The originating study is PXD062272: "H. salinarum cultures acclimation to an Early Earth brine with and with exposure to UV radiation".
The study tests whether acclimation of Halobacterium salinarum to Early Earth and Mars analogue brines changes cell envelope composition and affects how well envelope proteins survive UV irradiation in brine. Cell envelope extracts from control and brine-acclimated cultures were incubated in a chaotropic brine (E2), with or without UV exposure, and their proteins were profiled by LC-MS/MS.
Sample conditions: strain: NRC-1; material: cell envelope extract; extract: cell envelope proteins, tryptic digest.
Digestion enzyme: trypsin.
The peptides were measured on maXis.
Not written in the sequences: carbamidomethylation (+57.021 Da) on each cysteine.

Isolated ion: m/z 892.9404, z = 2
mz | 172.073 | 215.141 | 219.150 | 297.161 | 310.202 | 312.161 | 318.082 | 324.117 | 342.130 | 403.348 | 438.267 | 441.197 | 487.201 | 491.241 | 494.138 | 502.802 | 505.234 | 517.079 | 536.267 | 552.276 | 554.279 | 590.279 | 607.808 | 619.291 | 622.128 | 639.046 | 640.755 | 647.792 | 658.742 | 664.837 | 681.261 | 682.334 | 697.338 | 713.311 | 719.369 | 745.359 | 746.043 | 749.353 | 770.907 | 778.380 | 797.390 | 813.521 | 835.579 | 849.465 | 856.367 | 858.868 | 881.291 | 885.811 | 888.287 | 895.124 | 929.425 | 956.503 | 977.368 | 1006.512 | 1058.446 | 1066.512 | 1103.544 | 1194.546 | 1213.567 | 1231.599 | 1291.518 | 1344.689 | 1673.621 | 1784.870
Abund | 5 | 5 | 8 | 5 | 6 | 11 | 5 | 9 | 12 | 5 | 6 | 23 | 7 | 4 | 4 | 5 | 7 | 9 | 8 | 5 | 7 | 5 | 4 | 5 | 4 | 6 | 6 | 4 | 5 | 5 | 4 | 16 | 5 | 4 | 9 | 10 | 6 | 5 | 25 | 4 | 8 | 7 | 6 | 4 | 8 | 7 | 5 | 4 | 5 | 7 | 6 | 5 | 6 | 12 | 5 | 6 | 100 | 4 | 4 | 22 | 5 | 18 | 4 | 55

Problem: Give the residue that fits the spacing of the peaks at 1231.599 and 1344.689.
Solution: The peaks are 113.090 apart, matching leucine or isoleucine (L/I) with residue mass 113.084.

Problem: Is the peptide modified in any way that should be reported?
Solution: No reportable modification.

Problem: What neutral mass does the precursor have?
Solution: The m/z less the proton mass (1.00728), all multiplied by 2, is 1783.866 Da.

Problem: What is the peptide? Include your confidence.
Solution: EDPVIQPWTTLSAGDR, very high, 99%

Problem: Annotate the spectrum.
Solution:
324.117 b3-H2O
342.130 b3
438.267 int. PVIQ
441.197 b4
505.234 y5
536.267 b5-H2O
552.276 y10++
554.279 b5
682.334 b6
719.369 y7
770.907 y14++
1066.512 b9
1103.544 y10
1231.599 y11
1344.689 y12
1784.870 precursor

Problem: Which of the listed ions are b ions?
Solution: b3, b4, b5, b6 and b9.